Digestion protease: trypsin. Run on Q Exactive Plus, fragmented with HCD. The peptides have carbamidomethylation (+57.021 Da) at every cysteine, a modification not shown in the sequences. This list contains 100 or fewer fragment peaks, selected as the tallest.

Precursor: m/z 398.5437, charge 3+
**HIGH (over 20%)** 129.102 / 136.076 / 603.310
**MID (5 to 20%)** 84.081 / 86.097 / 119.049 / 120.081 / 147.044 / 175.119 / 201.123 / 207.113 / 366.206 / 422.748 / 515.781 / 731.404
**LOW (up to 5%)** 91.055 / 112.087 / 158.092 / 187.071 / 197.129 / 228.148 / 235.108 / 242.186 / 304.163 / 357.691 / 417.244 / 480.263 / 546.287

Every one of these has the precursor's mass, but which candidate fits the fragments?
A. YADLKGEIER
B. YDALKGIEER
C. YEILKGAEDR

Candidate A.

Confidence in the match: 0.99
Assignments: 175.119: y_1 | 304.163: y_2 | 417.244: y_3 | 546.287: y_4 | 603.310: y_5 | 731.404: y_6 | 366.206: y_6^2 | 422.748: y_7^2 | 480.263: y_8^2 | 515.781: y_9^2 | 235.108: b_2 | 158.092: y_1-17 | 357.691: y_6-17^2 | 207.113: a_2 | 187.071: int. AD | 242.186: int. LK | 84.081: imm. K-17 | 86.097: imm. L/I | 112.087: imm. R-17 | 136.076: imm. Y